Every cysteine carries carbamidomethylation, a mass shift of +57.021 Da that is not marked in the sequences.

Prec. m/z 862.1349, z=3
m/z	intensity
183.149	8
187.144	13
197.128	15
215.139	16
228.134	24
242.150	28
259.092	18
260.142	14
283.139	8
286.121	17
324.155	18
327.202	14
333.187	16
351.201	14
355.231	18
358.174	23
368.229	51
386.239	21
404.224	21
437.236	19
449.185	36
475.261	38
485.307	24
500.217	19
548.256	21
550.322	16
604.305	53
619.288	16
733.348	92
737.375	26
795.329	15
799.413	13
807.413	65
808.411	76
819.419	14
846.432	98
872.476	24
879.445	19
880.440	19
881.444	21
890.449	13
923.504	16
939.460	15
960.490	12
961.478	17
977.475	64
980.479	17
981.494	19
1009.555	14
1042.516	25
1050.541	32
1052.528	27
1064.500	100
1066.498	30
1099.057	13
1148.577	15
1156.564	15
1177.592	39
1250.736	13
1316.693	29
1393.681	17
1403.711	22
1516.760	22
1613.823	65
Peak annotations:
| m/z | ion |
|---|---|
| 333.19 | y3 |
| 404.22 | y4 |
| 475.26 | y5 |
| 604.31 | y6 |
| 733.35 | y7 |
| 846.43 | y8 |
| 977.48 | y9 |
| 1064.50 | y10 |
| 1177.59 | y11 |
| 1516.76 | y14 |
| 1613.82 | y15 |
| 807.41 | y15(2+) |
| 1050.54 | y19(2+) |
| 386.24 | b3 |
| 485.31 | b4 |
| 358.17 | y7-H2O(2+) |
| 368.23 | b3-H2O |
| 228.13 | internal LN |
| 259.09 | internal EE |
| 260.14 | internal MK |
| 324.16 | internal PPE |
| 327.20 | internal VLN |
| 437.24 | internal PPEI |
| 550.32 | internal PPEIL |
ID: (+43.01)-ITKVLNMKPPEILSMIEEAAGTR (75%) or ITK(+43.01)VLNMKPPEILSMIEEAAGTR (20%)
These differ only in where the modification sits.
Source protein: Structural maintenance of chromosomes protein 2 (SMC2, O95347)
Protein positions: 150-172

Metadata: The sample derives from Homo sapiens. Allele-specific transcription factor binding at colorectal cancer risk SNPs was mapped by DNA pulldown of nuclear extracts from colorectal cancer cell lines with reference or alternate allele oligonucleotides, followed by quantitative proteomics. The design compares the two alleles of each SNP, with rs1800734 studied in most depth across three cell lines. Sample conditions: strain: LoVo. Digested with trypsin. Note that fragmentation was by HCD.